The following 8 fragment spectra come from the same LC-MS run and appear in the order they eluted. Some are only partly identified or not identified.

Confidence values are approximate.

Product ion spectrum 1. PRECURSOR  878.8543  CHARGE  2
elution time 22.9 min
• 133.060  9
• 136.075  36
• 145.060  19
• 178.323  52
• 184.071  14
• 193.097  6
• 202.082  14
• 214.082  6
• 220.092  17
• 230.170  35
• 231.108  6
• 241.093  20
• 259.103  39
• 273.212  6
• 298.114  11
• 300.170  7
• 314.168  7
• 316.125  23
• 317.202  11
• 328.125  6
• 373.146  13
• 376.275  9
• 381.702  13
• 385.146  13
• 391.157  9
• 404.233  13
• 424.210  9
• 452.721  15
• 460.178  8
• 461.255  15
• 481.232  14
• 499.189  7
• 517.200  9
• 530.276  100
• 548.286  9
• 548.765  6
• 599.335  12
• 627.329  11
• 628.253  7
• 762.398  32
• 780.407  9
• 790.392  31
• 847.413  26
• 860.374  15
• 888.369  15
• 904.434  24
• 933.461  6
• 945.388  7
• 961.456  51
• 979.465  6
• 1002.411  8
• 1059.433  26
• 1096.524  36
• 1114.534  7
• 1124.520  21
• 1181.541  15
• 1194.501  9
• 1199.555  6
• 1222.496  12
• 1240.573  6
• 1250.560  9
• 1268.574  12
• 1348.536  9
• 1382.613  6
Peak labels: 133.060 [y(2)]; 220.092 [y(3)]; 391.157 [y(6)]; 317.202 [b(1)]; 404.233 [b(2)]; 461.255 [b(3)]; 628.253 [b(4)]; 888.369 [b(6)]; 945.388 [b(7)]; 1002.411 [b(8)]; 1059.433 [b(9)]; 1222.496 [b(10)]; 202.082 [y(3)-H2O]; 259.103 [y(4)-H2O]; 316.125 [y(5)-H2O]; 373.146 [y(6)-H2O]; 460.178 [y(7)-H2O]; 517.200 [y(8)-H2O]; 530.276 [b(4)-H3PO4]; 627.329 [b(5)-H3PO4]; 790.392 [b(6)-H3PO4]; 847.413 [b(7)-H3PO4]; 904.434 [b(8)-H3PO4]; 961.456 [b(9)-H3PO4]; 1124.520 [b(10)-H3PO4]; 1181.541 [b(11)-H3PO4]; 1268.574 [b(12)-H3PO4]; 1348.536 [b(12)-H2O]; 1382.613 [b(14)-H3PO4]; 860.374 [a(6)]; 1194.501 [a(10)]; 145.060 [int(SG)]; 136.075 [immonium Y]; 230.170 [intact tag]
Ranked matches:
1. [TMT6plex]-SSGS[Phospho]PYGGGYGSGGGSGG (prob. 99%)
Mods: a TMT 6/10/11-plex tag on the N-terminus and phosphorylation on S4; Share of listed intensity explained: 65%; Bond coverage: 12 of 17

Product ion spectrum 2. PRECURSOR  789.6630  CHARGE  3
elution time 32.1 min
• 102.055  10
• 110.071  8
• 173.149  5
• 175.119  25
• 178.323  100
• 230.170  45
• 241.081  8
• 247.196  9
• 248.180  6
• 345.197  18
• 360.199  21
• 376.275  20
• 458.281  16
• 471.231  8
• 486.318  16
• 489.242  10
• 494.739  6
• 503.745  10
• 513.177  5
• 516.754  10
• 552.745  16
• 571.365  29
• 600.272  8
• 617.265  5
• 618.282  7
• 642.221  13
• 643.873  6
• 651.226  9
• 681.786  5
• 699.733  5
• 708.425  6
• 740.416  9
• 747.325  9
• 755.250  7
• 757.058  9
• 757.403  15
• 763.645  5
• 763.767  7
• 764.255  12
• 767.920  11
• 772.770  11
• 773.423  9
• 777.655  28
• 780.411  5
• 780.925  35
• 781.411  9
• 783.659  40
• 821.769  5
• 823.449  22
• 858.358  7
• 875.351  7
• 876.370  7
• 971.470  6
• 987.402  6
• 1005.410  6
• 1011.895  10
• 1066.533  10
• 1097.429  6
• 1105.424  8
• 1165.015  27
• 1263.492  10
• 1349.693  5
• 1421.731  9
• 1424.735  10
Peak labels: 175.119 [y(1)]; 360.199 [y(3)]; 489.242 [y(4)]; 618.282 [y(5)]; 747.325 [y(6)]; 876.370 [y(7)]; 1005.410 [y(8)]; 651.226 [y(10)++]; 772.770 [y(12)++]; 1011.895 [y(16)++]; 345.197 [b(1)]; 458.281 [b(2)]; 571.365 [b(3)]; 708.425 [b(4)]; 823.449 [b(5)]; 1066.533 [b(7)]; 681.786 [b(9)++]; 875.351 [b(12)++]; 471.231 [y(4)-H2O]; 600.272 [y(5)-H2O]; 858.358 [y(7)-H2O]; 987.402 [y(8)-H2O]; 642.221 [y(10)-H2O++]; 699.733 [y(11)-H2O++]; 763.767 [y(12)-H2O++]; 764.255 [y(12)-NH3++]; 821.769 [y(13)-NH3++]; 783.659 [precursor-H2O+++]; 102.055 [immonium E]; 110.071 [immonium H]; 230.170 [intact tag]
Ranked matches:
1. [TMT6plex]-DLIHDQDEEEEEEEGQR with a calcium ion in place of two protons (+37.947 Da); the site is not settled (prob. 90%)
Species: Mus musculus

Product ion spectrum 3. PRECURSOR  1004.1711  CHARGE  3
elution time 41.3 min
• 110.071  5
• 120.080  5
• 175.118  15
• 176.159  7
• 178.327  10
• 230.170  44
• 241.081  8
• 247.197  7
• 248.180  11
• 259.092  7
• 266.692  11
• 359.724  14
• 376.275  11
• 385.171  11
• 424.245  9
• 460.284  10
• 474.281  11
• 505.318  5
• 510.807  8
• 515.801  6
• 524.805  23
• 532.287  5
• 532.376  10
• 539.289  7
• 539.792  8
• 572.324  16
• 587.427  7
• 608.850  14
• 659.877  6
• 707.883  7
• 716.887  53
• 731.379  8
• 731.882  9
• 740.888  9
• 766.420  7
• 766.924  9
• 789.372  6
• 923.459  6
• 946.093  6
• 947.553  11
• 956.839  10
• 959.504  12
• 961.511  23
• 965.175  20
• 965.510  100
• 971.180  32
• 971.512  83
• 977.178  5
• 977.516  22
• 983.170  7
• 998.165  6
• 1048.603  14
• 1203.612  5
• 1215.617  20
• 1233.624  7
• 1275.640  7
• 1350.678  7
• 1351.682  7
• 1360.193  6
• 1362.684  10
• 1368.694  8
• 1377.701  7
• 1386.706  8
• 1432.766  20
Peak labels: 175.118 [y(1)]; 532.376 [y(2)]; 266.692 [y(2)++]; 359.724 [y(4)++]; 424.245 [y(5)++]; 539.289 [y(7)++]; 789.372 [y(11)++]; 587.427 [b(1)]; 947.553 [b(5)]; 474.281 [b(5)++]; 1048.603 [b(6)]; 524.805 [b(6)++]; 608.850 [b(8)++]; 1432.766 [b(10)]; 716.887 [b(10)++]; 766.420 [b(11)++]; 923.459 [b(13)++]; 959.504 [y(6)-NH3]; 1233.624 [y(9)-H3PO4]; 515.801 [b(6)-H2O++]; 707.883 [b(10)-H2O++]; 971.180 [precursor-H3PO4+++]; 998.165 [precursor-NH3+++]; 385.171 [int(PATD)]; 120.080 [immonium F]; 230.170 [intact tag]; 539.792 [y(7)++ isotope]; 766.924 [b(11)++ isotope]; 971.512 [precursor-H3PO4+++ isotope]
Ranked matches:
1. [TMT6plex]-K[TMT6plex]GSSETPATDVFS[Phospho]STEEGEK[TMT6plex]R selected as M+1 (prob. 55%)
2. [TMT6plex]-K[TMT6plex]GSSETPATDVFSS[Phospho]TEEGEK[TMT6plex]R selected as M+1 (prob. 35%)
3. [TMT6plex]-K[TMT6plex]GSSETPATDVFSST[Phospho]EEGEK[TMT6plex]R selected as M+1 (prob. 10%)
Positional isomers that this scan does not fully resolve.
Species: Mus musculus

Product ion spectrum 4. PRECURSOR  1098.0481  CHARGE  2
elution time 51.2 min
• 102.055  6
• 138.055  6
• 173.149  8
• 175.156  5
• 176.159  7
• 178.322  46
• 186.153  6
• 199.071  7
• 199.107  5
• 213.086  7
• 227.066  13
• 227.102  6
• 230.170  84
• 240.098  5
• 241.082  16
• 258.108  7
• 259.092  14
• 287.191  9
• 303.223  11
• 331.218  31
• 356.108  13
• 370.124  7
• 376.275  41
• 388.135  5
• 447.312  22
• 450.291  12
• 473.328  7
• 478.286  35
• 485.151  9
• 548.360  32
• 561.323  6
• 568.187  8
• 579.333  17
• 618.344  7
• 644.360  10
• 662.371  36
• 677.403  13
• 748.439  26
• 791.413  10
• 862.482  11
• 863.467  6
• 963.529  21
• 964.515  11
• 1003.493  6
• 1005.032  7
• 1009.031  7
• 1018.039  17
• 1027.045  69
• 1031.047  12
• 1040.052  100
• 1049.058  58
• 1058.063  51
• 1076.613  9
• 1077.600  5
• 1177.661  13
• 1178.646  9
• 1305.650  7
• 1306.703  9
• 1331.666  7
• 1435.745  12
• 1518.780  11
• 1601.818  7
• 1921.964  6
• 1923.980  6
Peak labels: 376.275 [y(1)]; 447.312 [y(2)]; 548.360 [y(3)]; 677.403 [y(4)]; 748.439 [y(5)]; 862.482 [y(6)]; 963.529 [y(7)]; 1076.613 [y(8)]; 1177.661 [y(9)]; 1306.703 [y(10)]; 331.218 [b(1)]; 478.286 [b(2)]; 579.333 [b(3)]; 561.323 [b(3)-H2O]; 662.371 [b(4)-H3PO4]; 303.223 [a(1)]; 450.291 [a(2)]; 102.055 [immonium E]; 230.170 [intact tag]
Ranked matches:
1. [TMT6plex]-TFTT[Phospho]QETITNAETAK[TMT6plex] selected as M+1 (prob. 95%)
Mods: a TMT 6/10/11-plex tag on the N-terminus, phosphorylation on T4 and a TMT 6/10/11-plex tag on K15; Share of listed intensity explained: 40%; Bond coverage: 13 of 14

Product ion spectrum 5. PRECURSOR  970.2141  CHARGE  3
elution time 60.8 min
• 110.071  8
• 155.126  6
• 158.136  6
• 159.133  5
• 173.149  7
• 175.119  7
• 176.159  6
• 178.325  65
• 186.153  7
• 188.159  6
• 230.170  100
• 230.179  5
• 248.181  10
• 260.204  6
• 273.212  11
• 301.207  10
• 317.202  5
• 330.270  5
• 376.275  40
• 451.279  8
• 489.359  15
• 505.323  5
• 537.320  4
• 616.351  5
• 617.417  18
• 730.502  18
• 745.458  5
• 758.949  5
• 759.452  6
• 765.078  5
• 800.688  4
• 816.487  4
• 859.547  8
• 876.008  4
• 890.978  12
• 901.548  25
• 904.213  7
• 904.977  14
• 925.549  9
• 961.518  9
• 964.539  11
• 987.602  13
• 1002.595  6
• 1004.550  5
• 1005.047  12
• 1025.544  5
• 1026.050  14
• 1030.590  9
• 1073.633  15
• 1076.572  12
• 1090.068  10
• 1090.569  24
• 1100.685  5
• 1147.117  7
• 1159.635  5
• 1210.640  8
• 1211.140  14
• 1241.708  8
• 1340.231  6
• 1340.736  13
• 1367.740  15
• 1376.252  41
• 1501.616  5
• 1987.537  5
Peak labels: 376.275 [y(1)]; 489.359 [y(2)]; 617.417 [y(3)]; 730.502 [y(4)]; 859.547 [y(5)]; 987.602 [y(6)]; 1100.685 [y(7)]; 1004.550 [y(12)++]; 301.207 [b(1)]; 901.548 [b(4)]; 451.279 [b(4)++]; 1030.590 [b(5)]; 1159.635 [b(6)]; 758.949 [b(7)++]; 904.977 [b(9)++]; 1090.068 [b(12)++]; 1210.640 [b(14)++]; 273.212 [a(1)]; 1002.595 [a(5)]; 964.539 [precursor-NH3+++]; 616.351 [int(EEK[TMT6plex])]; 230.170 [intact tag]; 759.452 [b(7)++ isotope]; 1090.569 [b(12)++ isotope]; 1211.140 [b(14)++ isotope]
Ranked matches:
1. [TMT6plex]-AQK[TMT6plex]DEEK[TMT6plex]M[Dioxidation]EIQEIQLK[TMT6plex] (prob. 90%)
Mods: a TMT 6/10/11-plex tag on the N-terminus, a TMT 6/10/11-plex tag on K3, a TMT 6/10/11-plex tag on K7, dioxidation on M8 and a TMT 6/10/11-plex tag on K16; Share of listed intensity explained: 51%; Bond coverage: 12 of 15; Species: Mus musculus

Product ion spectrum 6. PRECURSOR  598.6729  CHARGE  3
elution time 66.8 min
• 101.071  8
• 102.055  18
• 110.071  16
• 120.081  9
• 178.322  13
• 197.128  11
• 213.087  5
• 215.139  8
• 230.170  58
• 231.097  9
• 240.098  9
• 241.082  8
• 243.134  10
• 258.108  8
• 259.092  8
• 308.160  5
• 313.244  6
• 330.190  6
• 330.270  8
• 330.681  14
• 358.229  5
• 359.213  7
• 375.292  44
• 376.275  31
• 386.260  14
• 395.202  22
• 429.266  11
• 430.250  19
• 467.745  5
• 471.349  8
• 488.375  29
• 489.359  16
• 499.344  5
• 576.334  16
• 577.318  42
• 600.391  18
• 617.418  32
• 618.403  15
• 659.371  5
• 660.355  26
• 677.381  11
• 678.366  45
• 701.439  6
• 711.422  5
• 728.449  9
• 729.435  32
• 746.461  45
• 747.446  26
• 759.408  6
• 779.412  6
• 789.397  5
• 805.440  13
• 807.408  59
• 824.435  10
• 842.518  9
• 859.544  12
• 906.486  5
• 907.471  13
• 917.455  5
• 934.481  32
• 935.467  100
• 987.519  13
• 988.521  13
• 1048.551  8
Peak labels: 376.275 [y(1)]; 489.359 [y(2)]; 618.403 [y(3)]; 747.446 [y(4)]; 358.229 [b(1)]; 429.266 [b(2)]; 576.334 [b(3)]; 677.381 [b(4)]; 805.440 [b(5)]; 934.481 [b(6)]; 471.349 [y(2)-H2O]; 600.391 [y(3)-H2O]; 729.435 [y(4)-H2O]; 842.518 [y(5)-H2O]; 659.371 [b(4)-H2O]; 660.355 [b(4)-NH3]; 917.455 [b(6)-NH3]; 906.486 [a(6)]; 101.071 [immonium Q]; 102.055 [immonium E]; 120.081 [immonium F]; 230.170 [intact tag]
Ranked matches:
1. [TMT6plex]-QAFTQQ[Deamidated]IEELK[TMT6plex] (prob. 70%)
2. [TMT6plex]-QAFTQ[Deamidated]QIEELK[TMT6plex] (prob. 15%)
3. [TMT6plex]-Q[Deamidated]AFTQQIEELK[TMT6plex] (prob. 10%)
Positional isomers that this scan does not fully resolve.

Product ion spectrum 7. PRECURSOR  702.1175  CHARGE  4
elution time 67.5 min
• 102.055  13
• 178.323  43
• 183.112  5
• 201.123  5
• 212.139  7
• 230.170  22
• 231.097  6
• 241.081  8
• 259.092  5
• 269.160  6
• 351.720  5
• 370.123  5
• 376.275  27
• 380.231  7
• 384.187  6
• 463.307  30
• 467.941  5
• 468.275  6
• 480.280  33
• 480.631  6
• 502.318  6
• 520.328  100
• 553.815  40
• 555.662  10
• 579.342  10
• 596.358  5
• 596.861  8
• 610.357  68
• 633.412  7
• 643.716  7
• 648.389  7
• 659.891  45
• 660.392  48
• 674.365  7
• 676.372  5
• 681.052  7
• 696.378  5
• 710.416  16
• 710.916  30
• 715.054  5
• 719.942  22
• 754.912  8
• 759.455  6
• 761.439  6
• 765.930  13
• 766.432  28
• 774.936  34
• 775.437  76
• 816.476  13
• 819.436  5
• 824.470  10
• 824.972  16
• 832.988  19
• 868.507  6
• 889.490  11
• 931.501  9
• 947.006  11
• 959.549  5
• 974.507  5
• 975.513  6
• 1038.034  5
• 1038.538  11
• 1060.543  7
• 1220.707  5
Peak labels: 376.275 [y(1)]; 463.307 [y(2)]; 520.328 [y(3)]; 633.412 [y(4)]; 959.549 [b(5)]; 480.280 [b(5)++]; 553.815 [b(6)++]; 610.357 [b(7)++]; 659.891 [b(8)++]; 710.416 [b(9)++]; 774.936 [b(10)++]; 824.470 [b(11)++]; 502.318 [y(3)-H2O]; 351.720 [y(5)-H3PO4++]; 759.455 [y(6)-H3PO4]; 380.231 [y(6)-H3PO4++]; 816.476 [y(7)-H3PO4]; 931.501 [y(8)-H3PO4]; 1060.543 [y(9)-H3PO4]; 765.930 [b(10)-H2O++]; 1038.034 [b(16)-H3PO4++]; 183.112 [int(VT-H2O)]; 201.123 [int(VT)]; 231.097 [int(TE)]; 102.055 [immonium E]; 230.170 [intact tag]; 660.392 [b(8)++ isotope]; 824.972 [b(11)++ isotope]; 1038.538 [b(16)-H3PO4++ isotope]
Ranked matches:
1. [TMT6plex]-EK[TMT6plex]GADFLVTEVEN[Deamidated]GGS[Phospho]LGSK[TMT6plex] (prob. 90%)
Mods: a TMT 6/10/11-plex tag on the N-terminus, a TMT 6/10/11-plex tag on K2, deamidation on N13, phosphorylation on S16 and a TMT 6/10/11-plex tag on K20; Share of listed intensity explained: 60%; Bond coverage: 11 of 19; Species: Mus musculus

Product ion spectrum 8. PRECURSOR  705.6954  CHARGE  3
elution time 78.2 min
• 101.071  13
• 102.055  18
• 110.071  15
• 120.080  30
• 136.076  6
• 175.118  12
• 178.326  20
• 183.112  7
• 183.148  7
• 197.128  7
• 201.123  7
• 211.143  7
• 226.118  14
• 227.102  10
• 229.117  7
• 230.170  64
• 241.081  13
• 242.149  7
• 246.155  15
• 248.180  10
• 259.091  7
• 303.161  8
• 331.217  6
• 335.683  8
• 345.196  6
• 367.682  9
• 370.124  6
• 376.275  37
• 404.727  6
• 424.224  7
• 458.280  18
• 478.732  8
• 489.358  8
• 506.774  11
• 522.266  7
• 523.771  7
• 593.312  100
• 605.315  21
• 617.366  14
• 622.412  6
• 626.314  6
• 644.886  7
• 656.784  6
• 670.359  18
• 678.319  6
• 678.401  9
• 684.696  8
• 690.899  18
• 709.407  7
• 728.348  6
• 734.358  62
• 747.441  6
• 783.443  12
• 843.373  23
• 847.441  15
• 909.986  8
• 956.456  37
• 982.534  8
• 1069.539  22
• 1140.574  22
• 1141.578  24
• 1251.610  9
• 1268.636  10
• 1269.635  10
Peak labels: 175.118 [y(1)]; 246.155 [y(2)]; 522.266 [y(4)]; 728.348 [y(6)]; 843.373 [y(7)]; 956.456 [y(8)]; 478.732 [y(8)++]; 1069.539 [y(9)]; 1140.574 [y(10)]; 1268.636 [y(11)]; 345.196 [b(1)]; 458.280 [b(2)]; 605.315 [b(3)]; 734.358 [b(4)]; 847.441 [b(5)]; 1251.610 [y(11)-NH3]; 626.314 [y(11)-NH3++]; 670.359 [b(4)-CH4SO]; 783.443 [b(5)-CH4SO]; 982.534 [b(7)-CH4SO]; 101.071 [immonium Q]; 102.055 [immonium E]; 110.071 [immonium H]; 120.080 [immonium F]; 230.170 [intact tag]; 1141.578 [y(10) isotope]; 1269.635 [y(11) isotope]
Ranked matches:
1. [TMT6plex]-DLM[Oxidation]ELQALIDS[Dehydrated]HFEAR (prob. 85%)
Mods: a TMT 6/10/11-plex tag on the N-terminus, oxidation on M3 and dehydration on S11; Share of listed intensity explained: 54%; Bond coverage: 13 of 15; Species: Mus musculus

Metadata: Organism: Mus musculus. The study asks how the natural compound Corylin delays aging in mice, using proteome, phosphoproteome and lysine acetylome profiling of quadriceps, kidney and liver from male and female mice. Young, aged, and aged Corylin-treated mice are compared, with samples multiplexed by TMT 10-plex labeling alongside a pooled reference channel. These runs are the phosphoproteome part. The protease used was trypsin. Mass spectrometer: Orbitrap Fusion Lumos.